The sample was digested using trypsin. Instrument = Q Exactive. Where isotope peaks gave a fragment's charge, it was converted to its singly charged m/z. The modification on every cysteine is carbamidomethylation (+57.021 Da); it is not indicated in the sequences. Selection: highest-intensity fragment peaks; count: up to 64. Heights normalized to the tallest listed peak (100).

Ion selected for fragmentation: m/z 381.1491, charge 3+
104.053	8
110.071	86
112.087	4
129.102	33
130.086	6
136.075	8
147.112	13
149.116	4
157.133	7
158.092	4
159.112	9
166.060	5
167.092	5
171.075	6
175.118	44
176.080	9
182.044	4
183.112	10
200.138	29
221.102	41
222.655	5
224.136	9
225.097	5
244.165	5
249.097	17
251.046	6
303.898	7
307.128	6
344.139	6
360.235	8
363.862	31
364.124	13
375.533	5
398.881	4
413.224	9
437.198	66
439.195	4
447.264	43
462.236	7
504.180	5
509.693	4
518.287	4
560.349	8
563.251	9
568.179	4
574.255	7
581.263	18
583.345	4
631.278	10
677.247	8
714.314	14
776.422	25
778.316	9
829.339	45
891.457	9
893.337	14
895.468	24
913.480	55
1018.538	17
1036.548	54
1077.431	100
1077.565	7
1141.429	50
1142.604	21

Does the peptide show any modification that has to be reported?
Reportable modification: yes; cyclisation to pyroglutamate on the N-terminus and oxidation on M4.

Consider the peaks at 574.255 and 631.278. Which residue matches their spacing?
For a gap of 57.023, the match is glycine (G), with residue mass 57.021.

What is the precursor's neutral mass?
A neutral mass of 1140.425 Da follows from (m/z − 1.00728) × 3.

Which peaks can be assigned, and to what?
mz,ion
175.12,y1
437.20,y3
574.26,y4
631.28,y5
778.32,y6
893.34,y7
344.14,y8^3
249.10,b2
364.12,b3
568.18,b5
158.09,y1-NH3
714.31,y6-CH4SO
829.34,y7-CH4SO
504.18,b5-CH4SO
221.10,a2
1141.43,p
104.05,imm. M
110.07,imm. H
112.09,imm. R-NH3

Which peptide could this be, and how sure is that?
(pyro)-QHDM(ox)GHMMR [99%]